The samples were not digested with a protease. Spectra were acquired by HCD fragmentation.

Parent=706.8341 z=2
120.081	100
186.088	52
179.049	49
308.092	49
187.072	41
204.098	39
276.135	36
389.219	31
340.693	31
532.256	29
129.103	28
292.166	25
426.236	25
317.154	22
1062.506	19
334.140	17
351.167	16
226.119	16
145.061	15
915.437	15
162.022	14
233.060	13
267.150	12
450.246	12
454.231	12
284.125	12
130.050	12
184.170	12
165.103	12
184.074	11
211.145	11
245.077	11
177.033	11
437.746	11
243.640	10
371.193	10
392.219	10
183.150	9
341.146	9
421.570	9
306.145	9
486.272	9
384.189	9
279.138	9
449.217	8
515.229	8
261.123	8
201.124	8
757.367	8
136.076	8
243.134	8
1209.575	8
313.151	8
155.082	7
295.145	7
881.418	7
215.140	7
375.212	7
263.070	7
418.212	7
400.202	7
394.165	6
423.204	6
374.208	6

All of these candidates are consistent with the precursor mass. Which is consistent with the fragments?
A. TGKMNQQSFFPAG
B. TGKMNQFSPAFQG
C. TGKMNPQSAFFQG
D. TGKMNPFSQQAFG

It is C, TGKMNPQSAFFQG. Count of matched b and y ions: 3 for A, 7 for B, 9 for C and 3 for D.

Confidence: firm, 99%
Assignments: 120.081: immonium F, 186.088: y2-H2O+, 187.072: y2-NH3+, 204.098: y2+, 306.145: int(SAF), 313.151: int(PQS), 334.140: y3-NH3+, 351.167: y3+, 384.189: int(PQSA), 400.202: b4-H2O+, 418.212: b4+, 423.204: int(FFQ), 449.217: b9-H2O++, 515.229: b5-NH3+, 532.256: b5+, 757.367: b7+, 881.418: y8+, 915.437: b9+, 1062.506: b10+, 1209.575: b11+